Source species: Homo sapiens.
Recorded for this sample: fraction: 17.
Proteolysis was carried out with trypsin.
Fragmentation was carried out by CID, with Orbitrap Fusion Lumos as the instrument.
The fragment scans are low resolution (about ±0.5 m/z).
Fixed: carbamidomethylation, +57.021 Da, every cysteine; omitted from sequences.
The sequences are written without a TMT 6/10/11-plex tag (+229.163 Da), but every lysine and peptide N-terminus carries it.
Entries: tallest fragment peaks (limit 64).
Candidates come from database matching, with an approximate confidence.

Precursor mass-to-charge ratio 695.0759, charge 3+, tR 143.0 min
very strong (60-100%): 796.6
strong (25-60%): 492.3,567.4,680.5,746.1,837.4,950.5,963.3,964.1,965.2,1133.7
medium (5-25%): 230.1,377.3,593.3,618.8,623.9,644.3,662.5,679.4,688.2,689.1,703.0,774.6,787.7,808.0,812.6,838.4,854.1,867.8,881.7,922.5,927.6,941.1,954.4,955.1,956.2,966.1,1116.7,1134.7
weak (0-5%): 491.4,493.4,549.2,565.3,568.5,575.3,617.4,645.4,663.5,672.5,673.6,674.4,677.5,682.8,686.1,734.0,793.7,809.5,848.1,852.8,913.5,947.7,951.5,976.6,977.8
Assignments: 796.6 [y11²⁺]; 567.4 [y7²⁺]; 492.3 [b2]; 1133.7 [y7]; 837.4 [b5]; 746.1 [y10²⁺]; 950.5 [b6]; 955.1 [b12²⁺]; 679.4 [y5]; 623.9 [y8²⁺]; 593.3 [b3]; 881.7 [b11²⁺]; 854.1 [y12²⁺]; 808.0 [b10²⁺]; 703.0 [b8²⁺]; 1134.7 [y7 iso1]; 1116.7 [y7-NH3]; 838.4 [b5 iso1]; 377.3 [b1]; 575.3 [b3-H2O]; 951.5 [b6 iso1]; 493.4 [b2 iso1]; 809.5 [a5]
Suggested sequence: FDTPFLPKPLFFR 99%
PTMs: only the fixed ones
Formula: C99[13C]8H157N19[15N]2O21
Explained intensity: 56%
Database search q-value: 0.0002
Precursor neutral mass: 2082.206 Da
Order not fixed by the main ion series: P4-F5, P7-K8, P9-L10